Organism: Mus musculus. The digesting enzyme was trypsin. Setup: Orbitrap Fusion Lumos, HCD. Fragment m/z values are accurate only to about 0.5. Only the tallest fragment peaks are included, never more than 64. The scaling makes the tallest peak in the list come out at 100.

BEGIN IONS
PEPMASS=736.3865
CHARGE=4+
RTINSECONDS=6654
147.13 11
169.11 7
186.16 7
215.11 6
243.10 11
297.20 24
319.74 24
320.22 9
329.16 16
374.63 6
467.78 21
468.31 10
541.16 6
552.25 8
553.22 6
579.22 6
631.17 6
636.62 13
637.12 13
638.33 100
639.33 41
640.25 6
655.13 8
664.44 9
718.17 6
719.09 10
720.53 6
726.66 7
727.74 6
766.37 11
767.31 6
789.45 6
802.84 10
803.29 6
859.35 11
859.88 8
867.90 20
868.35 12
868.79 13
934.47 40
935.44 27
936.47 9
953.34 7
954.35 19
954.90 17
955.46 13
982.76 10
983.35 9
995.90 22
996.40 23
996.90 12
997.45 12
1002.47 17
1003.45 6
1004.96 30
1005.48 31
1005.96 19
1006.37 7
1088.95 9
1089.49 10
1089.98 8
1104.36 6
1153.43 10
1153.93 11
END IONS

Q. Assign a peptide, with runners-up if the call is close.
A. LEQEVSRPIDHDLANW(kyn)TPAQPLVPGR (85%) / other (15%)

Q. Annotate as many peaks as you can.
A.
243.10 b2
319.74 y6++
329.16 y3
467.78 y9++
541.16 y5
638.33 y6
639.33 y6 13C
766.37 y7
767.31 y7 13C
802.84 b14++
859.35 b15++
934.47 y9
935.44 y9 13C
954.35 b16++
995.90 b17-H2O++
1002.47 y18++
1005.48 b17++
1089.49 b19++
1153.43 b20++

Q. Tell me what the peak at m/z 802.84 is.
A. m/z 802.84 is assigned as b14++, that is, the first 14 residues (LEQEVSRPIDHDLA), charge 2+.

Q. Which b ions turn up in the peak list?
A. b2, b14, b15, b16, b17, b19 and b20.

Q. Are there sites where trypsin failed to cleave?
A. No.

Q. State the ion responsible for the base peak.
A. Ion y6 is the peak at m/z 638.33: the last 6 residues (PLVPGR), charge 1+.